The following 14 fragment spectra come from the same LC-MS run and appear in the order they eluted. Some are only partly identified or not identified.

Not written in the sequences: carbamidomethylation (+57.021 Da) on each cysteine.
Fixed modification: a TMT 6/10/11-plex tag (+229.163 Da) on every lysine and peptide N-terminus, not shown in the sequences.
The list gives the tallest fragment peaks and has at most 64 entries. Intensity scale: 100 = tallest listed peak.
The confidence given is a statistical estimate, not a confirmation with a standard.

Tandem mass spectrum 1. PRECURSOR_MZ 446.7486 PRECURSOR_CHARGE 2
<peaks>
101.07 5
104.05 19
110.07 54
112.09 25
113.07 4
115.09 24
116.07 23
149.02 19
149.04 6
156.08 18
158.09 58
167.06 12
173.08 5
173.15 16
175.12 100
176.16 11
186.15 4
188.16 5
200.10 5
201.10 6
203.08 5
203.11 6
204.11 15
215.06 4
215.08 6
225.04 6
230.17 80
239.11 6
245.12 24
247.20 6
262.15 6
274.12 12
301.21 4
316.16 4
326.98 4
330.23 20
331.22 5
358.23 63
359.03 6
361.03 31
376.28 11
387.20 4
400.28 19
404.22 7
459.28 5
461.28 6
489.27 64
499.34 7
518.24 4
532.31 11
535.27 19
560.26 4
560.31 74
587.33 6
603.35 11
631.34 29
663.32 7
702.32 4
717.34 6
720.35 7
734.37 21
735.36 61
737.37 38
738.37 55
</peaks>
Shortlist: {"MGAAASR": "unlikely"}
Assigned peaks:
- 175.12: y1
- 262.15: y2
- 404.22: y4
- 489.27: b3
- 560.31: b4
- 631.34: b5
- 158.09: y1-NH3
- 245.12: y2-NH3
- 316.16: y3-NH3
- 387.20: y4-NH3
- 461.28: a3
- 532.31: a4
- 603.35: a5
- 200.10: int. GAA
- 104.05: imm. M
- 112.09: imm. R-NH3
- 230.17: cleaved tag

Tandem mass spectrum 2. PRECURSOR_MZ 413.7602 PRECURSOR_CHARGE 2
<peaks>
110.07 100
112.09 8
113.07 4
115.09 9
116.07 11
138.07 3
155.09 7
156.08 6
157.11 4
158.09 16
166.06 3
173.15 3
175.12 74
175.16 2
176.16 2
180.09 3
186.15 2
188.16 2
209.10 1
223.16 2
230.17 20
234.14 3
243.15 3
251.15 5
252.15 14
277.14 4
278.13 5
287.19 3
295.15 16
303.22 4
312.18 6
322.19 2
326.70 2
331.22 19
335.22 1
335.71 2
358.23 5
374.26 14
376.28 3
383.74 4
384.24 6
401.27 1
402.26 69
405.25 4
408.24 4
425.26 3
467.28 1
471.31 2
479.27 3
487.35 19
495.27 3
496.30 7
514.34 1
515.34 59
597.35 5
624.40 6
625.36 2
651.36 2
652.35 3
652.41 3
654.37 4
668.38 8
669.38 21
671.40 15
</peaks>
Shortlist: none found

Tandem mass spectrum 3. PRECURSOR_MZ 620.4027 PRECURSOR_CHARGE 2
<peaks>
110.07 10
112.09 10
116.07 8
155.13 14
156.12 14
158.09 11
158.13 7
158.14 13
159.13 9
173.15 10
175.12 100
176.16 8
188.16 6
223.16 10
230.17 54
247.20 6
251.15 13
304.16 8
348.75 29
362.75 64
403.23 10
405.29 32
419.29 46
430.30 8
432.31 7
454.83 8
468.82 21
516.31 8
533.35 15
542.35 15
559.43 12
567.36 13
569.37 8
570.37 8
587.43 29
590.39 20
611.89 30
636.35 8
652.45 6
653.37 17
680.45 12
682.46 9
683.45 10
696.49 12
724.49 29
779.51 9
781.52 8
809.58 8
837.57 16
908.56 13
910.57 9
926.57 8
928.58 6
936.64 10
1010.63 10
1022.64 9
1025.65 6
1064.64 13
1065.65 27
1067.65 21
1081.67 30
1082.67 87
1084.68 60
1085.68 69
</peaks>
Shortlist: unknown

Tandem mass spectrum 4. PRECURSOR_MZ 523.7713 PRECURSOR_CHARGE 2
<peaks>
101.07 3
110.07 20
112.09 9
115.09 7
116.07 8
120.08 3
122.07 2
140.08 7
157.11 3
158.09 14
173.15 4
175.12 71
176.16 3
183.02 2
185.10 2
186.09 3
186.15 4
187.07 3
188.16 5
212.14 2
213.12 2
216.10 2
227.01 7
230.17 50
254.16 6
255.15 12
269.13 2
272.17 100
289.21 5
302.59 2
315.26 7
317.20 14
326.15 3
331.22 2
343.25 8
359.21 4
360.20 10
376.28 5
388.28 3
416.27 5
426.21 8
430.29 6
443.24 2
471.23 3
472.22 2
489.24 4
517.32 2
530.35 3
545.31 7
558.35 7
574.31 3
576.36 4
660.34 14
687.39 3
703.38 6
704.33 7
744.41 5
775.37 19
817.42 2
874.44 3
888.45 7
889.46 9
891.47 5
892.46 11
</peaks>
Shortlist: not identified

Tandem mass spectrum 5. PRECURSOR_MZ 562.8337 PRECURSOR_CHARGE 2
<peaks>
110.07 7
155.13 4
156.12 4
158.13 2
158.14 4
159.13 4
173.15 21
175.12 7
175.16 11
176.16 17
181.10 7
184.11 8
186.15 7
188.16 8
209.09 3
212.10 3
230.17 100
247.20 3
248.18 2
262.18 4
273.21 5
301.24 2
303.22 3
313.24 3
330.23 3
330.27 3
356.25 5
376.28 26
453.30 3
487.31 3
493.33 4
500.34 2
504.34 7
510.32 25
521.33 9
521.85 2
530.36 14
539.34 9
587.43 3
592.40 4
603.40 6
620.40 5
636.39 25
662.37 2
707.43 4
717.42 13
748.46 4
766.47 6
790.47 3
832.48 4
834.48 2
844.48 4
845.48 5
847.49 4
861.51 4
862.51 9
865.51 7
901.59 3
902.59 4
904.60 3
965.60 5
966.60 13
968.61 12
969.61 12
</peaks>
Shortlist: not identified

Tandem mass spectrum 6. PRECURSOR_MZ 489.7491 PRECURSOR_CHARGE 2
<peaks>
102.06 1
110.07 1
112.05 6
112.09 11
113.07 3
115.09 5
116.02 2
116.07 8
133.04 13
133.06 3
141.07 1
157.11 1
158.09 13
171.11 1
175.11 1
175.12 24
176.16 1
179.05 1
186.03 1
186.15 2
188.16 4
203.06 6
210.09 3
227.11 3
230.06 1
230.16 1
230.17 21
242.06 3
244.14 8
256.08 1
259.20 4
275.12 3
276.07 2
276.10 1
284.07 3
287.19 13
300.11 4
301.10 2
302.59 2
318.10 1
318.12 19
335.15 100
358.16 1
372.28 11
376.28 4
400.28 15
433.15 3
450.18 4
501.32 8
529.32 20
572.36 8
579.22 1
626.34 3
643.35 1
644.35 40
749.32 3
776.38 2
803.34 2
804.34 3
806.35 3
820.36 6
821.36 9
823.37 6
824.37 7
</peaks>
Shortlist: none found

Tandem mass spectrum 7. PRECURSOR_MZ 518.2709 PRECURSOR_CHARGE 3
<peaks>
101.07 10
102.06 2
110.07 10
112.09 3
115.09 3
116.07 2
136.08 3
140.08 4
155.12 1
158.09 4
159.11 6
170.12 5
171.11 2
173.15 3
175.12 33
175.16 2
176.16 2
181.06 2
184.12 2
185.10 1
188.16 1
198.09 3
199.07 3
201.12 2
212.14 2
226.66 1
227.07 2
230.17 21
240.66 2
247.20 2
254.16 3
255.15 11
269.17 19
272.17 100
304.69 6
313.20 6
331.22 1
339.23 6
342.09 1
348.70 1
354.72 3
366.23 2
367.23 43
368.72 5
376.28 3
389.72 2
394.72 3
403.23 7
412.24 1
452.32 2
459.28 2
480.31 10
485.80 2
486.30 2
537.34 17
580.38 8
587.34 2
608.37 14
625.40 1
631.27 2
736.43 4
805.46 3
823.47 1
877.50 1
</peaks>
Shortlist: unknown

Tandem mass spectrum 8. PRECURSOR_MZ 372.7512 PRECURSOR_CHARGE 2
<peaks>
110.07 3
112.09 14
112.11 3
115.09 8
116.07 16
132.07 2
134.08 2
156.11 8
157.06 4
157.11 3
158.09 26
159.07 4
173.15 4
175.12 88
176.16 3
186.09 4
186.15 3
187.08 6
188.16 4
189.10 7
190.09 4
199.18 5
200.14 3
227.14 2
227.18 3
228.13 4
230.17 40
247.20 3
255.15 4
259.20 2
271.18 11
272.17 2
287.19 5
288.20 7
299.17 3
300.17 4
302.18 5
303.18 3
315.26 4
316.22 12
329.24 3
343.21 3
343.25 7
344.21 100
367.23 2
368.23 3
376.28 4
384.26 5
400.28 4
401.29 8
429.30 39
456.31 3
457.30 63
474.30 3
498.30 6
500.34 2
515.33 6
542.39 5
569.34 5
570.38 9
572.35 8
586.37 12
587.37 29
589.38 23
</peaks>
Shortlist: unknown

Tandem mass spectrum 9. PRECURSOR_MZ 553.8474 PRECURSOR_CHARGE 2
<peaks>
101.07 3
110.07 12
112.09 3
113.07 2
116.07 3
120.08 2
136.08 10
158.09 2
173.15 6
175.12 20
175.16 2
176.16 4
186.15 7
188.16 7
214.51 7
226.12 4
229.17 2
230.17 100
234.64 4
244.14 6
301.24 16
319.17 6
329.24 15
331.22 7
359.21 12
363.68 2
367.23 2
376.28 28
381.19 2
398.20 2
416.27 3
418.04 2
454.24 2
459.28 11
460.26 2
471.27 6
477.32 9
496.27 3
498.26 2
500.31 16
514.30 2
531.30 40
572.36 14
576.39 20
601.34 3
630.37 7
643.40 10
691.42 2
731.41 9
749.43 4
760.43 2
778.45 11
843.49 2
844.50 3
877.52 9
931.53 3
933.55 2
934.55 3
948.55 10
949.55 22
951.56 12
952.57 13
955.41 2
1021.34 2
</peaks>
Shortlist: unidentified

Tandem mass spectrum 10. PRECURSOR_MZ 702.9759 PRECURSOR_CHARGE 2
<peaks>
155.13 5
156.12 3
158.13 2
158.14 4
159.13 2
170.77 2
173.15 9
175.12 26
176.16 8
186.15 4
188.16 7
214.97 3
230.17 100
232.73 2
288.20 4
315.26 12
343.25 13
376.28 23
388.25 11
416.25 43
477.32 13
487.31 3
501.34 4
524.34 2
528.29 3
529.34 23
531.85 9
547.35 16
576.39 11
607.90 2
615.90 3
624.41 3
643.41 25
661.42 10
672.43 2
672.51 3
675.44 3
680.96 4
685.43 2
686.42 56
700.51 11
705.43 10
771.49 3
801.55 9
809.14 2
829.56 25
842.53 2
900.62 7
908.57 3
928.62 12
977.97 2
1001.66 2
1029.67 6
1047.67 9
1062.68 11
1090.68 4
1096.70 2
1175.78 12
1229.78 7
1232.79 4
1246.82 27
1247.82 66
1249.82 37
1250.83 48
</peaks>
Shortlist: unidentified

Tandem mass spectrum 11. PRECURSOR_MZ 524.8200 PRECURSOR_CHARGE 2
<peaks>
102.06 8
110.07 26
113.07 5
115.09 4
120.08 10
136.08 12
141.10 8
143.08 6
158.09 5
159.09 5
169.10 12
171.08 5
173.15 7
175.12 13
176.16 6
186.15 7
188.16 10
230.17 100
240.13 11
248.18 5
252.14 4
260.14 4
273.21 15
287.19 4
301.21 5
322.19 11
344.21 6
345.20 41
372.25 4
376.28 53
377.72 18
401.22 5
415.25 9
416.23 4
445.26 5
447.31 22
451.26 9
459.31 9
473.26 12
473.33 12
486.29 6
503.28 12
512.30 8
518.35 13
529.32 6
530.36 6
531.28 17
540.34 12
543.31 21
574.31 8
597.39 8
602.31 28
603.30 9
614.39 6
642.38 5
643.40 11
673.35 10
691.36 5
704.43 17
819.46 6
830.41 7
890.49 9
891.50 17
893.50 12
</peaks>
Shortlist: unidentified

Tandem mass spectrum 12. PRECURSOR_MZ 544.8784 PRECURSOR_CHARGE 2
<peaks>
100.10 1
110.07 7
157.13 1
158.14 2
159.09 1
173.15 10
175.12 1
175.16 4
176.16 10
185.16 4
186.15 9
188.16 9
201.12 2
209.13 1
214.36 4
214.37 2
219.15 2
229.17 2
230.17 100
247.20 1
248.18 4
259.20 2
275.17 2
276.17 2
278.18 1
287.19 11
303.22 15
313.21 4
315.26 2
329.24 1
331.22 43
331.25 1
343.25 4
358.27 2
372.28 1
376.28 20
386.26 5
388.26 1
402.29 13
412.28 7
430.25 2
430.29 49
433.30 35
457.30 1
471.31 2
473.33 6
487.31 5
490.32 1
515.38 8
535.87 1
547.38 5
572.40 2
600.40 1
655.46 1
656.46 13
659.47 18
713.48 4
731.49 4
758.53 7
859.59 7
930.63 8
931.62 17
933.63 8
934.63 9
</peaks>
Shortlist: no peptide assigned

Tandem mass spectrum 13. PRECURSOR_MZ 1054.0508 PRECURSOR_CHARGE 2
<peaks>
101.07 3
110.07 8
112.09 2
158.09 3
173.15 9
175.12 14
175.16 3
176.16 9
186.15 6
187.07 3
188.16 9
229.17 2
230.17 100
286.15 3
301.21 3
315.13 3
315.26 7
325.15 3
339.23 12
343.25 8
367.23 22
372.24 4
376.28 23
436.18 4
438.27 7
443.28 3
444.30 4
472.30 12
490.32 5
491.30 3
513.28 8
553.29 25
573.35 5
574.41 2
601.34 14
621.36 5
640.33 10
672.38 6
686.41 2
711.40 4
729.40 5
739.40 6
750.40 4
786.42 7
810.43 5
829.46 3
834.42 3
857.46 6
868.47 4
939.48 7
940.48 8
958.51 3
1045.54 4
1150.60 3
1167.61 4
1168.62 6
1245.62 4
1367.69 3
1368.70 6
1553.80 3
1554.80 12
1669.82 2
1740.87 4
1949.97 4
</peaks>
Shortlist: none found
Seems to contain ions of: LEEAGGATSAQIEMNK (2+, m/z 1054.06): y1 376.28, b2 472.30, y2 490.32, b3 601.34, y3 621.36, b4 672.38, b5 729.40, y4 750.40, b6 786.42, b7 857.46, b8 958.51, b9 1045.54

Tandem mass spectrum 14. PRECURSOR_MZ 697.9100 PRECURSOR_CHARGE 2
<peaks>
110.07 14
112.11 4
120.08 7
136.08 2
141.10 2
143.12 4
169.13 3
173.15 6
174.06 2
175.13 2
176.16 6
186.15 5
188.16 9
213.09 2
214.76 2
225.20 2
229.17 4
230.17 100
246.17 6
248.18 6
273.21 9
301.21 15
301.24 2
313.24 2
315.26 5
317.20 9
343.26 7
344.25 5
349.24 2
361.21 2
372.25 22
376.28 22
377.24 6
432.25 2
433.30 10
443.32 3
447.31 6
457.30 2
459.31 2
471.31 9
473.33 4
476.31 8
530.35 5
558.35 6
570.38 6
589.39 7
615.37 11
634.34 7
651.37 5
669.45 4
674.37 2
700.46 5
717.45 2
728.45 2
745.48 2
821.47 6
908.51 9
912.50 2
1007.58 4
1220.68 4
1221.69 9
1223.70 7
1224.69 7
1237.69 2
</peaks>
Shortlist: unassigned

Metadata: The specimen is from Mus musculus. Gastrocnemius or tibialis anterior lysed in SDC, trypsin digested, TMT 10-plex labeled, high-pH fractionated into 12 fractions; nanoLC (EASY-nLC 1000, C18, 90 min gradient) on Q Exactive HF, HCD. Sample details: material: skeletal muscle. Proteins were cut into peptides with trypsin. Data acquired on Q Exactive HF.